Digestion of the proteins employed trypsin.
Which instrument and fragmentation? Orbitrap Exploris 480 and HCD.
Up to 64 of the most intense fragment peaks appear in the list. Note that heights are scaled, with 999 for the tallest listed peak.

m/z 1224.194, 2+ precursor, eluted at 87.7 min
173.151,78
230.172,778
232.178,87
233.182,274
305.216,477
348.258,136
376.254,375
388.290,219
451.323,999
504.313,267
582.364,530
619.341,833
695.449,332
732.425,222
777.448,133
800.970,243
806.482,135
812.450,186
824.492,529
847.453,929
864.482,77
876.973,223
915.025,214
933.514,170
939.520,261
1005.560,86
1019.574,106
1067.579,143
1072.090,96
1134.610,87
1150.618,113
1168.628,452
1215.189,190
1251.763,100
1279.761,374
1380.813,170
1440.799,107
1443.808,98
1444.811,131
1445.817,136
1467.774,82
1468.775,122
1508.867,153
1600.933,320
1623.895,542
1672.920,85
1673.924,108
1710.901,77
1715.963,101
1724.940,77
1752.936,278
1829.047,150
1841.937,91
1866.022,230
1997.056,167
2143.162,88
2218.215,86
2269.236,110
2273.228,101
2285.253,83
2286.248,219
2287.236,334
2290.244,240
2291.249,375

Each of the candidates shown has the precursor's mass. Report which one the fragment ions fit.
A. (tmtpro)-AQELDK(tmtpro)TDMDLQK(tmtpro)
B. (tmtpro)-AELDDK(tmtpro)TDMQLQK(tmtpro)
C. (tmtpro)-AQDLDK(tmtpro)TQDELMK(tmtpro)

The answer is (tmtpro)-AQDLDK(tmtpro)TQDELMK(tmtpro), option C.

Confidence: 99%
Identified fragments:
- 305.22: intact tag
- 348.26: a1+
- 376.25: b1+
- 451.32: y1+
- 504.31: b2+
- 582.36: y2+
- 619.34: b3+
- 695.45: y3+
- 732.43: b4+
- 777.45: int DK(tmtpro)TQ
- 800.97: y8++
- 806.48: y4-H2O+
- 812.45: b9++
- 824.49: y4+
- 847.45: b5+
- 876.97: b10++
- 915.03: y10++
- 933.51: b11++
- 939.52: y5+
- 1067.58: y6+
- 1150.62: y7-H2O+
- 1168.63: y7+
- 1215.19: precursor-H2O++
- 1251.76: a6+
- 1279.76: b6+
- 1380.81: b7+
- 1508.87: b8+
- 1600.93: y8+
- 1623.90: b9+
- 1715.96: y9+
- 1724.94: a10+
- 1752.94: b10+
- 1829.05: y10+
- 1866.02: b11+
- 1997.06: b12+